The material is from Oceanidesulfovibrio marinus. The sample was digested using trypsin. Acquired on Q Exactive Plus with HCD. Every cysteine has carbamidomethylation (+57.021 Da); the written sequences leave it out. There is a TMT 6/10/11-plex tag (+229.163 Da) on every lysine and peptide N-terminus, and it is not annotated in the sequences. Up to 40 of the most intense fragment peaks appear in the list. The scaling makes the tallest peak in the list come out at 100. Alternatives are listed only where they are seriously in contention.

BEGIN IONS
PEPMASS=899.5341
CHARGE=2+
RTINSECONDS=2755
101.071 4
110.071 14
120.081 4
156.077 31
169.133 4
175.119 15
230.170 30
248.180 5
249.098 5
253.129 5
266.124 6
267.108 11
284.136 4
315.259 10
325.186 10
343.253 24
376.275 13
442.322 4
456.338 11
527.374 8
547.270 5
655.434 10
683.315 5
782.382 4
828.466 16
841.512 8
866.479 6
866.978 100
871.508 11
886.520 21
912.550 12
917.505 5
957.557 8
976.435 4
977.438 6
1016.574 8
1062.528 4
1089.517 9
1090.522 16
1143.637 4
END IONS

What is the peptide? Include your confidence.
ILAQWAPGEVQK
P(correct): 99%
Close rivals: none

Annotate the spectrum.
101.071 (Q immonium); 230.170 (intact tag); 315.259 (a1); 343.253 (b1); 376.275 (y1); 456.338 (b2); 527.374 (b3); 655.434 (b4); 841.512 (b5); 886.520 (y6); 912.550 (b6); 957.557 (y7); 1143.637 (y8)